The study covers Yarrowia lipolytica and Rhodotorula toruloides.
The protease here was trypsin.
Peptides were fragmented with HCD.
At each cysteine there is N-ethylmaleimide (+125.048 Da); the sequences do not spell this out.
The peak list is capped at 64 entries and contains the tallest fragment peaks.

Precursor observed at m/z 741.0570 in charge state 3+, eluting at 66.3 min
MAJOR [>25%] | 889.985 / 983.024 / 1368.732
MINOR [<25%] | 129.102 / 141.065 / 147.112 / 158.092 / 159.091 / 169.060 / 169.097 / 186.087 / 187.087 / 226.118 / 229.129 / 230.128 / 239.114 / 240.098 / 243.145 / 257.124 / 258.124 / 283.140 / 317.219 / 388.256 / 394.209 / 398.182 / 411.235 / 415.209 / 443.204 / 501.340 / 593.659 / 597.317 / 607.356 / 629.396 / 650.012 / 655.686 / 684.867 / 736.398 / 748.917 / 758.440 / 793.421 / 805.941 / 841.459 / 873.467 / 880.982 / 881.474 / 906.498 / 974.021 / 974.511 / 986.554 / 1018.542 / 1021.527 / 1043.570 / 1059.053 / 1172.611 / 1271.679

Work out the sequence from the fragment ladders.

The neutral mass calculated from the precursor m/z 741.0570 and charge 3+ is 2220.149 Da.

Here is the y series, read from the C-terminus and starting from water plus a proton (19.018):
y1 147.112: +128.094 = K
y3 317.219: +170.107 = a gap that may be A + V, or G + L/I (this step gives no order)
y4 388.256: +71.037 = A
y5 501.340: +113.084 = L/I
y6 629.396: +128.056 = Q
y7 758.440: +129.044 = E
y8 873.467: +115.027 = D
y9 986.554: +113.087 = L/I
y10 1043.570: +57.016 = G
y11 1172.611: +129.041 = E
y12 1271.679: +99.068 = V
y13 1368.732: +97.053 = P
Mass difference, last y ion to MH+: 852.42 = residues left unassigned

From the N-terminus, the b series, with one proton (1.007) as its origin:
b2 186.087: +185.080 = a gap that may be A + N, or G + Q (this step gives no order)
b3 257.124: +71.037 = A
b4 443.204: +186.080 = W

From b 443.204, y 1368.732 and the neutral mass: 410.23 = residues left unassigned

Reading, N- to C-terminus: <185.080>AW<410.23>PVEGLDEQLA<170.107>K (unresolved stretches are given as masses). L is written for L/I.

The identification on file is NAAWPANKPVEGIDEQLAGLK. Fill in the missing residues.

Gap 185.080 -> NA (185.080)
Gap 410.23 -> PANK (410.228)
Gap 170.107 -> GL (170.106)
Its calculated mass is 2220.154 Da, and the precursor gives 2220.149.

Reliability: secure
Explained peaks: 147.112 = y1; 317.219 = y3; 388.256 = y4; 501.340 = y5; 629.396 = y6; 758.440 = y7; 873.467 = y8; 986.554 = y9; 1043.570 = y10; 1172.611 = y11; 1271.679 = y12; 1368.732 = y13; 684.867 = y13^2; 748.917 = y14^2; 805.941 = y15^2; 841.459 = y16^2; 889.985 = y17^2; 983.024 = y18^2; 655.686 = y18^3; 1018.542 = y19^2; 186.087 = b2; 257.124 = b3; 443.204 = b4; 129.102 = y1-H2O; 880.982 = y17-H2O^2; 881.474 = y17-NH3^2; 974.021 = y18-H2O^2; 974.511 = y18-NH3^2; 169.060 = b2-NH3; 239.114 = b3-H2O; 240.098 = b3-NH3; 158.092 = a2; 229.129 = a3; 415.209 = a4; 169.097 = internal-PA; 230.128 = internal-AW-CO; 243.145 = internal-NK; 258.124 = internal-AW; 283.140 = internal-PAN; 411.235 = internal-PANK; 607.356 = internal-PANKPV; 159.091 = W immonium